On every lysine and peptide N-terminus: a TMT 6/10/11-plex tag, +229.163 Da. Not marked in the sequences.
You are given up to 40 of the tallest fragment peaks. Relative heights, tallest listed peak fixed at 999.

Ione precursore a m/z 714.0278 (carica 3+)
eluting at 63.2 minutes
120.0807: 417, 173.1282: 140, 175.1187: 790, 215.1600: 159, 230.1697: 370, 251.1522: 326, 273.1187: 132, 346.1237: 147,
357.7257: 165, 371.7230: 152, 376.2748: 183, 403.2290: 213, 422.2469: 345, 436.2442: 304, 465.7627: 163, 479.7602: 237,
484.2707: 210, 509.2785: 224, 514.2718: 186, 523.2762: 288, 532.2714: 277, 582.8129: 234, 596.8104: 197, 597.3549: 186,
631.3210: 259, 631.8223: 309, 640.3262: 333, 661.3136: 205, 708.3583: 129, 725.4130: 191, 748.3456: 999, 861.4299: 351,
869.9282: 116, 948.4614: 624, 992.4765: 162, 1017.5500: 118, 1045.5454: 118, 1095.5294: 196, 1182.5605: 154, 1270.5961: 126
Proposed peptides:
- RDLQESSFSISEELDR | very high
Chemical formula: C87[13C]4H147N24[15N]O34 | Explained intensity: 79% | Bond coverage: 12 of 15 | Source protein: dihydropyrimidinase (CRMP, Q8IPQ2) | Organism: Drosophila melanogaster | Precursor neutral mass: 2139.062 Da | Stretches of unproven order: R1-D2, L3-Q4, L14-D15
Interpreted peaks: 120.0807 F immonium; 175.1187 y1; 230.1697 cleaved tag; 251.1522 b2^2; 273.1187 y2-NH3; 346.1237 int(SEE); 371.7230 b4^2; 403.2290 y3; 436.2442 b5^2; 479.7602 b6^2; 484.2707 b2-NH3; 523.2762 b7^2; 532.2714 y4; 596.8104 b8^2; 597.3549 b3-NH3; 631.3210 b9-H2O^2; 631.8223 b9-H2O^2 isotope; 640.3262 b9^2; 661.3136 y5; 708.3583 precursor-NH3^3; 725.4130 b4-NH3; 748.3456 y6; 861.4299 y7; 948.4614 y8; 1017.5500 a7; 1045.5454 b7; 1095.5294 y9; 1182.5605 y10

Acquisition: The sample was obtained from Drosophila melanogaster. The sample was digested using trypsin. Spectra were acquired by HCD fragmentation; the instrument was Orbitrap Fusion.